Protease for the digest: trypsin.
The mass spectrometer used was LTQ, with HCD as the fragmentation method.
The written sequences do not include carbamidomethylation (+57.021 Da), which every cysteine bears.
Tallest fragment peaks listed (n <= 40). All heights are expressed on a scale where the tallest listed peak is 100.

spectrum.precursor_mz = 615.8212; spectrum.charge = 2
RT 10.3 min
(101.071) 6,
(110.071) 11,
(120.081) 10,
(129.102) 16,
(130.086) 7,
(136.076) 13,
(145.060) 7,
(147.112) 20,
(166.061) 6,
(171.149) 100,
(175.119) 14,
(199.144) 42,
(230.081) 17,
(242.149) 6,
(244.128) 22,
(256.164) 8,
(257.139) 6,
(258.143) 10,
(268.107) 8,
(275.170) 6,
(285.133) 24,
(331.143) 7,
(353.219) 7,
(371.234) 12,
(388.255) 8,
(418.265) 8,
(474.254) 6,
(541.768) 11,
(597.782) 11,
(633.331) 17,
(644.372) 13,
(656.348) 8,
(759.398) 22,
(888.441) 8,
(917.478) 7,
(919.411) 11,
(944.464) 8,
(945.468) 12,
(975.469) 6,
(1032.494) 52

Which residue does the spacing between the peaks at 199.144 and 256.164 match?
The observed gap, 57.020, agrees with the residue mass of glycine (G), 57.021.

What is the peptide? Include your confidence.
VVGSEN(deam)GAQLQK
Probability correct: 99%

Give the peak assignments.
Q immonium at 101.071, y1-H2O+ at 129.102, y1-NH3+ at 130.086, internal-GS at 145.060, y1+ at 147.112, a2+ at 171.149, b2+ at 199.144, internal-QL at 242.149, internal-VGS at 244.128, b3+ at 256.164, y2-NH3+ at 258.143, y2+ at 275.170, y3+ at 388.255, y6+ at 644.372, y7+ at 759.398, y8+ at 888.441, y9+ at 975.469, y10+ at 1032.494

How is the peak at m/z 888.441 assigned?
Ion y8+ is the peak at m/z 888.441: the last 8 residues (ENGAQLQK), charge 1+.